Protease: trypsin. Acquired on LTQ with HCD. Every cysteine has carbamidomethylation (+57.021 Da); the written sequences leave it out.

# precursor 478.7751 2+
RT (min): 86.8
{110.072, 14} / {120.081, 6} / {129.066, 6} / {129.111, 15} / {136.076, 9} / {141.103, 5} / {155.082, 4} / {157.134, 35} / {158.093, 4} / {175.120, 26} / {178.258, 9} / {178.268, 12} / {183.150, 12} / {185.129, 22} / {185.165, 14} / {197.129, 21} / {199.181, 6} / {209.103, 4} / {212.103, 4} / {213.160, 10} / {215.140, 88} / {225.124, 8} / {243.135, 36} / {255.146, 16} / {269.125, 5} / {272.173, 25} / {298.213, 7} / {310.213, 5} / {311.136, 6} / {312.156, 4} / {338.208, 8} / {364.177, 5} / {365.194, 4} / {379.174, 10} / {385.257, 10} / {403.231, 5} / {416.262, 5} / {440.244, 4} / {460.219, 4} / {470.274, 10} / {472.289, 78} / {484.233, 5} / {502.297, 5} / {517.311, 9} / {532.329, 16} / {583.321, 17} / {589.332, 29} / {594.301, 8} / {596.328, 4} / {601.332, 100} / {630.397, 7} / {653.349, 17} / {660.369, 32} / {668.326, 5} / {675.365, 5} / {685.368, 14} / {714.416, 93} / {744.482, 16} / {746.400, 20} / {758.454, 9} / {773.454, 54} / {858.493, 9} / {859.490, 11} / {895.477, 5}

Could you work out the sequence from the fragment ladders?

Precursor (2+) at m/z 478.7751: neutral mass 955.536 Da.

We read the y series from the C-terminus, starting from water plus a proton (19.018):
y1 175.120: +156.102 = R
y2 272.173: +97.053 = P
y3 385.257: +113.084 = L/I
y4 472.289: +87.032 = S
y5 601.332: +129.043 = E
y6 714.416: +113.084 = L/I
Step from the final y ion to the whole peptide (MH+): 242.13 = possibly E + L/I, or K + N (order not shown)

Result: <gap 242.13>LESLPR, incomplete where a mass is shown. Any L could be I.

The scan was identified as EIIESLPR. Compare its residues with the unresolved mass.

Gap 242.13 -> EI (242.127)
Peptide mass: 955.534 Da (calculated).

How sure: 0.99
Ions assigned: 175.120 [y1], 272.173 [y2], 385.257 [y3], 472.289 [y4], 601.332 [y5], 714.416 [y6], 243.135 [b2], 158.093 [y1-NH3], 255.146 [y2-NH3], 583.321 [y5-H2O], 225.124 [b2-H2O], 338.208 [b3-H2O], 215.140 [a2]